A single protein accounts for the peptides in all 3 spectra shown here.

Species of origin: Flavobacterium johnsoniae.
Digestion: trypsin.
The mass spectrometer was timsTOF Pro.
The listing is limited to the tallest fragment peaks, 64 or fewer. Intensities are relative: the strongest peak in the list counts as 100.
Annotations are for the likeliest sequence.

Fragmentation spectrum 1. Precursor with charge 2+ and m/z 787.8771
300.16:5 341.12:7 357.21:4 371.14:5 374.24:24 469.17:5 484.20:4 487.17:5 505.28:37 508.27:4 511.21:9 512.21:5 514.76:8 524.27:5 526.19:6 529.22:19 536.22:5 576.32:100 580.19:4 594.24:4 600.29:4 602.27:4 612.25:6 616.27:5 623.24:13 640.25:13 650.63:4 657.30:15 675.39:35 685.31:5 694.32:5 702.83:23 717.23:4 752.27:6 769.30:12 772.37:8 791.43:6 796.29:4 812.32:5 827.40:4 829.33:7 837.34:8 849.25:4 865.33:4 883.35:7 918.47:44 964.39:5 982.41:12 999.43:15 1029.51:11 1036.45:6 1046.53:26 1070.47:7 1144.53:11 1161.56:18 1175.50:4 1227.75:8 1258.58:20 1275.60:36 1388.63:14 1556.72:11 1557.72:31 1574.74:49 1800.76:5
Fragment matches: 300.16 -> b3, 357.21 -> y3-NH3, 374.24 -> y3, 505.28 -> y4, 511.21 -> b5-H2O, 514.76 -> y9-H2O 2+, 529.22 -> b5, 576.32 -> y5, 640.25 -> b6-NH3, 675.39 -> y6, 694.32 -> y12-NH3 2+, 702.83 -> y12 2+, 769.30 -> b7-NH3, 883.35 -> b8-NH3, 918.47 -> y8, 982.41 -> b9-NH3, 1029.51 -> y9-NH3, 1046.53 -> y9, 1070.47 -> b10, 1144.53 -> y10-NH3, 1161.56 -> y10, 1258.58 -> y11-NH3, 1275.60 -> y11, 1574.74 -> p
Match: GLENDQENVAMNIK
Confidence: near certain, 99%

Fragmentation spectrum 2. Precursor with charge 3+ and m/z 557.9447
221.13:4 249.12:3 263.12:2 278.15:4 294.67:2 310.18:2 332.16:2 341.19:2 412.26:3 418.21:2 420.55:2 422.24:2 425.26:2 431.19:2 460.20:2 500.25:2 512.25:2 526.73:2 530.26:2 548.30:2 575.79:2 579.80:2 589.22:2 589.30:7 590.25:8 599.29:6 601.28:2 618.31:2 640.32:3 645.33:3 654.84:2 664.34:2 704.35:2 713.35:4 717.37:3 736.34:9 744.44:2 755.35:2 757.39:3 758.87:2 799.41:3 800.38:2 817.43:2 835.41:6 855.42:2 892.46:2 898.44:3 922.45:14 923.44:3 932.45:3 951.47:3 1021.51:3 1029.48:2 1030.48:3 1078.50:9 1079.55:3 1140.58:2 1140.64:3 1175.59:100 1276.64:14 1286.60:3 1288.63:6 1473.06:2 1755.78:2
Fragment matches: 221.13 -> a2, 249.12 -> b2, 278.15 -> y2, 332.16 -> y3-NH3, 418.21 -> y7 2+, 512.25 -> y4, 599.29 -> y5, 736.34 -> y6, 835.41 -> y7, 922.45 -> y8, 1021.51 -> y9, 1175.59 -> y11, 1276.64 -> y12
Match: FTFTPGVSVHSYAMK
Confidence: near certain, 99%

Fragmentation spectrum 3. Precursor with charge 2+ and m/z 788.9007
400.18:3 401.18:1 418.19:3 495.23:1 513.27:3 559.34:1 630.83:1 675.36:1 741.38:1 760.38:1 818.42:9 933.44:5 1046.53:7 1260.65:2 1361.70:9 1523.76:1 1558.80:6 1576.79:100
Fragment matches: 400.18 -> b4-H2O, 418.19 -> b4, 513.27 -> b5-H2O, 559.34 -> y4, 630.83 -> y11 2+, 741.38 -> b7-H2O, 818.42 -> y7, 933.44 -> y8, 1046.53 -> y9, 1260.65 -> y11, 1361.70 -> y12, 1576.79 -> p
Match: SQTTILDSGDQQKR
Confidence: near certain, 99%

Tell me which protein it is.
Outer membrane receptor proteins, mostly Fe transport (SAMN05444388_101457, A0A1M5GKQ4).

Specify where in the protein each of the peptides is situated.
GLENDQENVAMNIK (210-223), SQTTILDSGDQQKR (357-370), FTFTPGVSVHSYAMK (579-593).

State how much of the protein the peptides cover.
5%, that is 43 of 895 residues.